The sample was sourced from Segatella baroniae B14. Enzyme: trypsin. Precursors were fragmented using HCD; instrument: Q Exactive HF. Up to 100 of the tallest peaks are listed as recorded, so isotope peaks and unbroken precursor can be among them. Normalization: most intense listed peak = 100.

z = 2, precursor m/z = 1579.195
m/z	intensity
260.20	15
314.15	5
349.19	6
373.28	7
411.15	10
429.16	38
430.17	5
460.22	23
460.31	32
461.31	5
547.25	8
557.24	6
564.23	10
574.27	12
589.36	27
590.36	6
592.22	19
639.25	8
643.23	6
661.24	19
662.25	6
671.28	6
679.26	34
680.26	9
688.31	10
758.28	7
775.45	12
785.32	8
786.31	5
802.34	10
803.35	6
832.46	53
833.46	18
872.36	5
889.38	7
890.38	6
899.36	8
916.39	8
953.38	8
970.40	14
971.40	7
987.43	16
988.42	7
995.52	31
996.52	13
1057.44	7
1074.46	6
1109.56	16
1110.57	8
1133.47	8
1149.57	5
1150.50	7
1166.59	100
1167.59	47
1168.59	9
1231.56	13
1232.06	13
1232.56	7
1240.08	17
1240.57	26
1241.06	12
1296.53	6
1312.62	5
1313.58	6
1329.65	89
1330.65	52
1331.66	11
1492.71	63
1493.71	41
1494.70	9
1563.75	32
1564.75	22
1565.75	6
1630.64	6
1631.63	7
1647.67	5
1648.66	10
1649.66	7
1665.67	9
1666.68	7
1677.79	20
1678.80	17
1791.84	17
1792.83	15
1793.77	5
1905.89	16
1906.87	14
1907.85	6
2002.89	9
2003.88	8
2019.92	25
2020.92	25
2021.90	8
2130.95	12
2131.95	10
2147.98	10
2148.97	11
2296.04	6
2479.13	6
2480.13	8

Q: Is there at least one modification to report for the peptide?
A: Yes, record cyclisation to pyroglutamate on the N-terminus.

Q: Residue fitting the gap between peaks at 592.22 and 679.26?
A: Here the gap is 87.04, a match for serine (S) with its residue mass of 87.03.

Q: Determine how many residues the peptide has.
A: A total of 27 residues.

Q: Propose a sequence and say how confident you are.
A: [Gln->pyro-Glu]-QTTDYSPSFQNNNNAYYGNYGWESILK
Probability correct: 99%
Not ruled out: none in contention

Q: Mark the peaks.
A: 1166.59 y_10; 1329.65 y_11; 1492.71 y_12; 832.46 y_7; 1330.65 y_11 13C; 1167.59 y_10 13C; 1493.71 y_12 13C; 429.16 b_4; 679.26 b_6; 460.31 y_4; 1563.75 y_13; 995.52 y_8; 589.36 y_5; 1240.57 y_21 2+ 13C; 2019.92 y_17; 2020.92 y_17 13C; 460.22 internal PSFQ; 1564.75 y_13 13C; 1677.79 y_14; 661.24 b_6-H2O; 592.22 b_5; 833.46 y_7 13C; 1791.84 y_15; 1240.08 y_21 2+; 1678.80 y_14 13C; 1905.89 y_16; 1109.56 y_9; 1792.83 y_15 13C; 260.20 y_2; 1232.06 y_21-NH3 2+ 13C; 1231.56 y_21-NH3 2+; 996.52 y_8 13C; 574.27 internal PSFQN; 1241.06 y_21 2+ 13C2; 2130.95 y_18-NH3; 1331.66 y_11 13C2; 2148.97 y_18 13C; 1648.66 b_15-NH3; 2131.95 y_18-NH3 13C; 564.23 a_5; 2147.98 y_18; 688.31 internal PSFQNN; 411.15 b_4-H2O; 680.26 b_6 13C; 1665.67 b_15; 1168.59 y_10 13C2; 2002.89 y_17-NH3; 1110.57 y_9 13C; 2480.13 y_21 13C; 373.28 y_3; 1649.66 b_15-NH3 13C; 1666.68 b_15 13C; 1232.56 y_21-NH3 2+ 13C2; 590.36 y_5 13C; 1565.75 y_13 13C2; 2479.13 y_21; 662.25 b_6-H2O 13C; 1647.67 b_15-H2O; 430.17 b_4 13C; 1312.62 y_11-NH3; 461.31 y_4 13C; 1149.57 y_10-NH3

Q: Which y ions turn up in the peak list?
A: y2, y3, y4, y5, y7, y8, y9, y10, y11, y12, y13, y14, y15, y16, y17, y18 and y21.

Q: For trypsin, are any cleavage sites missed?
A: No.

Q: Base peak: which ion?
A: m/z 1166.59 is y_10: the last 10 residues (GNYGWESILK), charge 1+.

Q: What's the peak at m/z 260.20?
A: The peak at m/z 260.20 belongs to y_2, i.e. the last 2 residues (LK), charge 1+.